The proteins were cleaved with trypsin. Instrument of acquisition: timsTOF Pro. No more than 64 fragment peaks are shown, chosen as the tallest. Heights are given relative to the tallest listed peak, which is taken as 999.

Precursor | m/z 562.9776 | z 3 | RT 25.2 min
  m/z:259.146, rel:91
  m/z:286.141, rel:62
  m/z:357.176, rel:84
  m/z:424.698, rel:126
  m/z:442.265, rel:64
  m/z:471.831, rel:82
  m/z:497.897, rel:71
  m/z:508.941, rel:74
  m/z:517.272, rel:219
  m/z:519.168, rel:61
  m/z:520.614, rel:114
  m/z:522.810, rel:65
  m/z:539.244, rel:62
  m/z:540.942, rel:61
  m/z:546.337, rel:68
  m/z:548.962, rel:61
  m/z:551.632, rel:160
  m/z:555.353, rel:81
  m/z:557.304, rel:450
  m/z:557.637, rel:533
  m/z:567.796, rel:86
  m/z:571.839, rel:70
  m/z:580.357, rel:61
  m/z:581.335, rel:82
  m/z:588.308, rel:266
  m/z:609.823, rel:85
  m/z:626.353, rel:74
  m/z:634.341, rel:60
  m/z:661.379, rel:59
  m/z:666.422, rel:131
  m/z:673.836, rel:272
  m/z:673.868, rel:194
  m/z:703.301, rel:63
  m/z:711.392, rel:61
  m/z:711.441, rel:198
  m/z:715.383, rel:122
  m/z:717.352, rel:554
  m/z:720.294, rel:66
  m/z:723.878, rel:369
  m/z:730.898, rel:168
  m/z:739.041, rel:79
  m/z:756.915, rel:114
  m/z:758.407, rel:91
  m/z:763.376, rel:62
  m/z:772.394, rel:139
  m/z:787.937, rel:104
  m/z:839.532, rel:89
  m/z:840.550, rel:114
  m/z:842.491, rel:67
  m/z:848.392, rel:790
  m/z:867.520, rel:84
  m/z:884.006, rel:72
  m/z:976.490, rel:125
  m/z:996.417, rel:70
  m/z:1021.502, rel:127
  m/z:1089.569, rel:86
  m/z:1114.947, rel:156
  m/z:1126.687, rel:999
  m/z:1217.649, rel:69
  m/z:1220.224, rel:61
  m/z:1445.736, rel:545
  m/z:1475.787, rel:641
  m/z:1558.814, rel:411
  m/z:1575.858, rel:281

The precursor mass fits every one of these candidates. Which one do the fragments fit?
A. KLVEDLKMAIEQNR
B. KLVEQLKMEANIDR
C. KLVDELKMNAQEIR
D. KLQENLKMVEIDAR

Option B, KLVEQLKMEANIDR. Matched b and y ions: 5 for A, 14 for B, 4 for C and 3 for D.

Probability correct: 99%
Peak assignments: y5-NH3++ (286.141), internal VEQ (357.176), y7++ (424.698), y4 (517.272), precursor-NH3+++ (557.304), precursor-NH3+++ 13C (557.637), b5-NH3 (581.335), y5 (588.308), b11-NH3++ (634.341), y11++ (673.836), b6 (711.441), y6 (717.352), b13++ (756.915), b7 (839.532), y7 (848.392), y8 (976.490), y9 (1089.569), y10 (1217.649), y12 (1445.736), y13 (1558.814)